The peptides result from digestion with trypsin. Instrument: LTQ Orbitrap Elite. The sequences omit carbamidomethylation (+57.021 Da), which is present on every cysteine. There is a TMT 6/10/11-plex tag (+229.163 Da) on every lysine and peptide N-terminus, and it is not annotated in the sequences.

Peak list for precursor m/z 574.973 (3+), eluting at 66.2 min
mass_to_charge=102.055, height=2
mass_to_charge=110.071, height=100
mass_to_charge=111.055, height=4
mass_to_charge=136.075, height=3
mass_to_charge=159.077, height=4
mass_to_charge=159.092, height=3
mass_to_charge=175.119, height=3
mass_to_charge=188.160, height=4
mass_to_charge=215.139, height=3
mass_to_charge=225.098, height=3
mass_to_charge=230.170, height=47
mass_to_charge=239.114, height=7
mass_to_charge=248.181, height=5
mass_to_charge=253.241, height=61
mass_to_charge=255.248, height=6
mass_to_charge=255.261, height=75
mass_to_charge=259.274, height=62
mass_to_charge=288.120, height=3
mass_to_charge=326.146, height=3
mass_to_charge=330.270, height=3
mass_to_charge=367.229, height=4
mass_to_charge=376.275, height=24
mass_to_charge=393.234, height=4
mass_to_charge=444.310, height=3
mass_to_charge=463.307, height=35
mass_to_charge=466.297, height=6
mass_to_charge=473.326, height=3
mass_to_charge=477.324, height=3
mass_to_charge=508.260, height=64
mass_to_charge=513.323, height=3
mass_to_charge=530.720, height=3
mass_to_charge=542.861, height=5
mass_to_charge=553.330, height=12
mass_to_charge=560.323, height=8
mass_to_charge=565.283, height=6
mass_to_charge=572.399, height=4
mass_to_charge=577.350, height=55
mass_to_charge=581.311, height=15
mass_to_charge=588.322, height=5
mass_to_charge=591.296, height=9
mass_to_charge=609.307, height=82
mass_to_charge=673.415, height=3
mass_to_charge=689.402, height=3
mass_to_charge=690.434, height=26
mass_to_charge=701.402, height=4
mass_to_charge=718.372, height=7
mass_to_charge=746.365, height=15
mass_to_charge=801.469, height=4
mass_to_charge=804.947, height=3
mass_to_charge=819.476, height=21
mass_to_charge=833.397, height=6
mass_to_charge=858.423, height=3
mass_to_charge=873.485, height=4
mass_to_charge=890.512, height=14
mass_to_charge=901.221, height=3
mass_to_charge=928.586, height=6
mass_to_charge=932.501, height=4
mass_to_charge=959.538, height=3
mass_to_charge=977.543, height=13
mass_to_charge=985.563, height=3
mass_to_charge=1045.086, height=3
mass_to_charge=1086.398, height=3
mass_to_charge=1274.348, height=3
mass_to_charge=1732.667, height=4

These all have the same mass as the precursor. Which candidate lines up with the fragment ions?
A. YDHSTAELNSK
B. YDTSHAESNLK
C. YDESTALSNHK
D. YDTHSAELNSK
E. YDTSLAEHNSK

D, namely YDTHSAELNSK. In terms of matched b and y ions, the counts are 9 for A, 8 for B, 3 for C, 12 for D and 6 for E.

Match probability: 0.99
Ion assignments: E immonium (102.055), H immonium (110.071), Y immonium (136.075), int(SA) (159.077), int(HS) (225.098), tag ion (230.170), int(TH) (239.114), int(SAE) (288.120), int(THS) (326.146), y1 (376.275), b1 (393.234), y2 (463.307), b2 (508.260), y3-NH3 (560.323), y3 (577.350), a3 (581.311), b3-H2O (591.296), b3 (609.307), y4 (690.434), a4 (718.372), b4 (746.365), y5-H2O (801.469), y5 (819.476), b5 (833.397), y6-NH3 (873.485), y6 (890.512), y7-H2O (959.538), y7 (977.543)